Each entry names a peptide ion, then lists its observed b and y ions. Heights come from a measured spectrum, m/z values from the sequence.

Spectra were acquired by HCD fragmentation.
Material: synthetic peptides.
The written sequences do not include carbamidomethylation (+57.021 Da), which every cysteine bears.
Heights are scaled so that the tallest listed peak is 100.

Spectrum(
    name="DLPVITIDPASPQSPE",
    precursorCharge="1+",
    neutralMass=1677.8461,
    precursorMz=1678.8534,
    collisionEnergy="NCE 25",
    m_z=[245.113,326.171,332.145,425.239,538.324,557.257,639.371,644.289,752.455,812.378,867.482,927.405,964.535,1035.572,1040.490,1122.604,1141.537,1254.621,1347.715,1434.747,1450.742],
    intensity=[2,2,4,11,17,53,26,23,12,100,20,46,2,11,6,43,12,7,6,17,10],
    ann=["y2","b3","y3","b4","b5","y5","b6","y6","b7","y8","b8","y9","b9","b10","y10","b11","y11","y12","b13","b14","y14"]
)

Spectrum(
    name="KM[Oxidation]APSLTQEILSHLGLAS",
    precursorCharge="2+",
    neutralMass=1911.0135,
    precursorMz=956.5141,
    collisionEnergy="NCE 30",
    m_z=[177.087,276.138,290.171,347.175,460.277,501.750,531.260,558.292,597.336,614.834,644.344,658.350,684.367,726.879,745.391,783.430,797.452,811.932,818.949,868.474,892.467,903.993,910.536,1002.492,1039.578,1115.577,1228.661,1268.684,1315.693,1452.752],
    intensity=[4,24,3,40,13,5,4,4,27,4,13,7,25,40,8,81,25,68,10,100,9,87,10,11,11,13,13,15,12,4],
    ann=["y2","b2","y3","b3","y5","b9++","b5","b10++","y6","b11++","b6","b12++","y7","b13++","b7","y15++","y8","b15++","y16++","b16++","y17++","b17++","y9","b9","y10","b10","b11","y12","b12","b13"]
)

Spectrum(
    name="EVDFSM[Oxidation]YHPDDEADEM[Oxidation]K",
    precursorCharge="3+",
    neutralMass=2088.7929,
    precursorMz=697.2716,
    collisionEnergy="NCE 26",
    m_z=[147.113,229.118,294.148,344.145,423.191,533.206,601.735,609.255,683.267,725.281,738.297,756.784,800.301,853.324,873.835,931.348,980.882,1065.404,1202.463],
    intensity=[2,10,4,2,4,5,6,2,12,2,2,21,100,1,24,59,1,12,1],
    ann=["y1","b2","y2","b3","y3","y9++","y10++","y5","y11++","b6","y6","y12++","y13++","y7","y14++","y15++","y16++","y9","y10"]
)

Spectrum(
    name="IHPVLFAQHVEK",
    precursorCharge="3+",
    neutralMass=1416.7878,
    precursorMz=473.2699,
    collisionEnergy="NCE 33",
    m_z=[147.113,251.150,256.645,276.155,356.193,375.224,429.727,447.271,486.269,512.283,535.803,560.355,584.330,640.341,707.424,711.378,778.461,858.447,906.520,971.531,1070.599],
    intensity=[10,100,2,8,3,9,4,8,6,22,3,8,18,9,3,28,2,38,1,57,12],
    ann=["y1","b2","y4++","y2","y6++","y3","y7++","b4","y8++","y4","y9++","b5","y10++","y5","b6","y6","b7","y7","b8","y8","y9"]
)

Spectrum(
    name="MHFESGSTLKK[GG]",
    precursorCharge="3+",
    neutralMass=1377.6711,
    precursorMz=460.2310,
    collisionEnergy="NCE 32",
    m_z=[261.156,269.107,273.112,316.628,345.139,345.711,388.655,389.251,416.175,502.335,545.218,559.769,603.382,624.323,632.250,689.271,690.414,747.436,776.303,834.468,877.351,963.511,990.435],
    intensity=[9,100,1,2,1,2,1,15,30,9,19,1,7,3,7,18,10,1,5,6,3,1,3],
    ann=["y1","b2","b4++","b5++","b6++","y5++","b7++","y2","b3","y3","b4","b10++","y4","y10++","b5","b6","y5","y6","b7","y7","b8","y8","b9"]
)